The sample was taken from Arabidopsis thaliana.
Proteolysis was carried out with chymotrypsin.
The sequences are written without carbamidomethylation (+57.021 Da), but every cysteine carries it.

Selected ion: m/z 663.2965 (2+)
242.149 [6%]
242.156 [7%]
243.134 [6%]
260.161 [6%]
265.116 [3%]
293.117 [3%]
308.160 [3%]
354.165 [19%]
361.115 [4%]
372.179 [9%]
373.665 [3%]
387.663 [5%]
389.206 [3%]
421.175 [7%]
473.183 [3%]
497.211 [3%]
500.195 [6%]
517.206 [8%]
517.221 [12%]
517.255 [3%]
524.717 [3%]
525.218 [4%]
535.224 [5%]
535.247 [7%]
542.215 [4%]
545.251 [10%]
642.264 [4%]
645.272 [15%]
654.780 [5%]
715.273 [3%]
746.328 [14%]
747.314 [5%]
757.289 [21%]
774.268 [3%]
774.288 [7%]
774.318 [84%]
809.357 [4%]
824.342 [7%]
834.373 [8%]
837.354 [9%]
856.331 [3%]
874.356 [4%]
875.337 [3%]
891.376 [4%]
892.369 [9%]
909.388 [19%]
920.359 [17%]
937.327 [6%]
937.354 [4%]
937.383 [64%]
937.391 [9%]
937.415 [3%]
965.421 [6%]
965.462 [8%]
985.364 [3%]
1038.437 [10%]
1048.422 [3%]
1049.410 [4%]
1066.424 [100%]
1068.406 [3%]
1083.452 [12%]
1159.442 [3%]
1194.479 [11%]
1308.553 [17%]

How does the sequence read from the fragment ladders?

The precursor at m/z 663.2965, charge 2+, has a neutral mass of 1324.578 Da.

The y series goes from the C-terminus, and its starting value is water plus a proton (19.018):
y2 260.161: +241.143 = tentatively L/I + Q, order unknown
y3 389.206: +129.045 = E
y? 809.357: +420.151 = a gap of unknown composition
y? 965.462: +156.105 = R
Last y ion to whole peptide (MH+): 360.12 = a gap of unknown composition

From a start of one proton (1.007), the b ions read from the N-terminal end:
b? 361.115: +360.108 = a gap of unknown composition
b? 517.221: +156.106 = R
b? 645.272: +128.051 = Q
b? 774.318: +129.046 = E
b? 937.383: +163.065 = Y
b? 1066.424: +129.041 = E
b? 1194.479: +128.055 = Q
Remainder from the last b ion to MH+ minus water: 113.10 = L/I

The steps fix {360.108}RQEYEQL, where a mass stands for residues that they leave open. L stands for leucine or isoleucine, which have the same mass.

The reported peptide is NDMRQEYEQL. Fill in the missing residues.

The gap of 360.108 is NDM, calculated 360.110.
Total: 1324.572 Da calculated, 1324.578 Da from the precursor.

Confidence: 99%
Labelled peaks:
260.161 → y2
389.206 → y3
809.357 → y6
965.462 → y7
361.115 → b3
517.221 → b4
645.272 → b5
774.318 → b6
387.663 → b6^2
937.383 → b7
1066.424 → b8
1194.479 → b9
242.149 → y2-H2O
243.134 → y2-NH3
372.179 → y3-NH3
535.247 → y4-NH3
500.195 → b4-NH3
757.289 → b6-NH3
920.359 → b7-NH3
1048.422 → b8-H2O
1049.410 → b8-NH3
524.717 → b8-H2O^2
746.328 → a6
909.388 → a7
654.780 → precursor-NH3^2
545.251 → internal MRQE